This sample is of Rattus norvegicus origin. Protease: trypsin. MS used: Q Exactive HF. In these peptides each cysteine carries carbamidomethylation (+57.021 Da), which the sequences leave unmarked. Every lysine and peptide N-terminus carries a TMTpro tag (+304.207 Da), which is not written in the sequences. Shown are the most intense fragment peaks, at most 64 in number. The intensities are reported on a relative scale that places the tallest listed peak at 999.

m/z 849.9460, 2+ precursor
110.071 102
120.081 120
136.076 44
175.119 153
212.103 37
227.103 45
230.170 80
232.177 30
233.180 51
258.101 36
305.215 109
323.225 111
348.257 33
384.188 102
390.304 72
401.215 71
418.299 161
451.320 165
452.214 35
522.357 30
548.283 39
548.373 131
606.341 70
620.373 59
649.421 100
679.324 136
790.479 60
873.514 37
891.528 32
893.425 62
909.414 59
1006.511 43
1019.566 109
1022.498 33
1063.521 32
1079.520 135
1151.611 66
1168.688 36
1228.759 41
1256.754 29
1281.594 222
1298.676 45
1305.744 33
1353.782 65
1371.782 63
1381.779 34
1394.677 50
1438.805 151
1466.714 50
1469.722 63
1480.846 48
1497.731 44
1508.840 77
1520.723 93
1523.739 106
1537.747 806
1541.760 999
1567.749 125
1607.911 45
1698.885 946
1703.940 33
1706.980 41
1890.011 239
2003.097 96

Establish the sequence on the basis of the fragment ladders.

A precursor at m/z 849.9460 with charge 2+ means a neutral mass of 1697.877 Da.

Start at 19.018 (water plus a proton) and follow the y series from the C-terminus:
y1 175.119: +156.101 = R
y3 401.215: +226.096 = tentatively E + P, order unknown
y4 548.283: +147.068 = F
y5 679.324: +131.041 = M
y7 909.414: +230.090 = tentatively E + T, or M + V, order unknown
y8 1022.498: +113.084 = L/I
y9 1079.520: +57.022 = G
y ion 1281.594: +202.074 = tentatively A + M, or D + S, order unknown
Final y -> MH+: 417.29 = L/I with the terminal +304.21

b ladder (N-terminus first), start = proton (1.007):
b1 418.299: +417.292 = L/I with the terminal +304.21
b ion 620.373: +202.074 = tentatively A + M, or D + S, order unknown
b ion 790.479: +170.106 = tentatively A + V, or G + L/I, order unknown
b ion 891.528: +101.049 = T
b ion 1151.611: +260.083 = tentatively E + M, order unknown
b ion 1298.676: +147.065 = F
Final b -> MH+ less water: 382.20 = a gap, not read here

Joining the ladders at b 891.528 and y 679.324: 129.04 = E

What the steps support is L[gap 202.074]GLTEMF[gap 226.096]R; they leave the rest open. L = Leu or Ile.

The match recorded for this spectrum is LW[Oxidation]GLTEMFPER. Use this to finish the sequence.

W[Oxidation] accounts for the 202.074 gap (calc. 202.074).
PE accounts for the 226.096 gap (calc. 226.095).
Its calculated mass is 1697.877 Da, and the precursor gives 1697.877.

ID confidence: probable, 90%
Fragment ions:
y1 175.12
y3 401.22
y4 548.28
y5 679.32
y7 909.41
y8 1022.50
y9 1079.52
y10 1281.59
b1 418.30
b2 620.37
b4 790.48
b5 891.53
b7 1151.61
b8 1298.68
y3-NH3 384.19
b5-H2O 873.51
a1 390.30
p 1698.89
F immonium 120.08
whole tag 305.22